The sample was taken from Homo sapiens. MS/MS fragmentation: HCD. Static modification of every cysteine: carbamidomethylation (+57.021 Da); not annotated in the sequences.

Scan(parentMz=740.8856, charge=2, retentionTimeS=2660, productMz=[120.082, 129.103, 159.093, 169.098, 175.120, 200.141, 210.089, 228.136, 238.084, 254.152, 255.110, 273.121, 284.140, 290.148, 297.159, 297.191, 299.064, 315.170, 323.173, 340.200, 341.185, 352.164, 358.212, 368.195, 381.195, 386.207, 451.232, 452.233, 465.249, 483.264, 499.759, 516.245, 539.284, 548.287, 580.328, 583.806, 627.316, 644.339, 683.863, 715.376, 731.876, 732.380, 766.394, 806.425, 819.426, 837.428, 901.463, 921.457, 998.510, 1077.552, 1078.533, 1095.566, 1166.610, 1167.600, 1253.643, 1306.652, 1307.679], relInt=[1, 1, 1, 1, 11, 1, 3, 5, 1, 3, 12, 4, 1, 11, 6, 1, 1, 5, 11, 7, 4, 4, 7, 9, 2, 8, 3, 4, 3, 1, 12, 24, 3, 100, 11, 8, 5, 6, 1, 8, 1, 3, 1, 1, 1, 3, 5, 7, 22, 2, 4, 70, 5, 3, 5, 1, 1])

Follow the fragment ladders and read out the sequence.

Precursor: m/z 740.8856; charge: 2+; neutral mass: 1479.757 Da.

We read the y series from the C-terminus, starting from water plus a proton (19.018):
y1 175.120: +156.102 = R
y2 290.148: +115.028 = D
y4 516.245: +226.097 = tentatively E + P, order unknown
y5 644.339: +128.094 = K
y6 715.376: +71.037 = A
y7 901.463: +186.087 = W
y8 998.510: +97.047 = P
y9 1095.566: +97.056 = P
y10 1166.610: +71.044 = A
y11 1253.643: +87.033 = S
Delta (MH+ - last y): 227.12 = tentatively A + R, or L/I + N, or Q + V, order unknown

The b series is read from the N-terminus and starts from a proton (1.007):
b? 228.136: +227.129 = tentatively A + R, or L/I + N, or Q + V, order unknown
b? 315.170: +87.034 = S
b? 386.207: +71.037 = A
b? 483.264: +97.057 = P
b? 766.394: +283.130 = tentatively P + W, order unknown
b? 837.428: +71.034 = A
b? 1306.652: +469.224 = residues left unassigned
MH+ minus water minus the last b ion: 156.10 = R

Reading, N- to C-terminus: <gap 227.129>SAPPWAK<gap 226.097>DR (unresolved stretches are given as masses).

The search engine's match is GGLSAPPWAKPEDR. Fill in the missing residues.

- GGL: calculated 227.127, observed 227.129
- PE: calculated 226.095, observed 226.097
The peptide's calculated mass is 1479.747 Da.

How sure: 0.99
Labelled peaks: 159.093: imm. W, 169.098: int(AP), 175.120: y1, 200.141: a3, 228.136: b3, 273.121: y2-NH3, 284.140: int(PW), 290.148: y2, 297.159: b4-H2O, 315.170: b4, 358.212: a5, 368.195: b5-H2O, 381.195: int(PPW), 386.207: b5, 451.232: y7^2+, 452.233: int(APPW), 465.249: b6-H2O, 483.264: b6, 499.759: y8^2+, 516.245: y4, 539.284: y9-H2O^2+, 548.287: y9^2+, 580.328: int(PPWAK), 583.806: y10^2+, 627.316: y11^2+, 644.339: y5, 683.863: y12^2+, 715.376: y6, 731.876: prec-H2O^2+, 732.380: prec-NH3^2+, 766.394: b8, 819.426: b9-H2O, 837.428: b9, 901.463: y7, 998.510: y8, 1077.552: y9-H2O, 1078.533: y9-NH3, 1095.566: y9, 1166.610: y10, 1253.643: y11, 1306.652: b13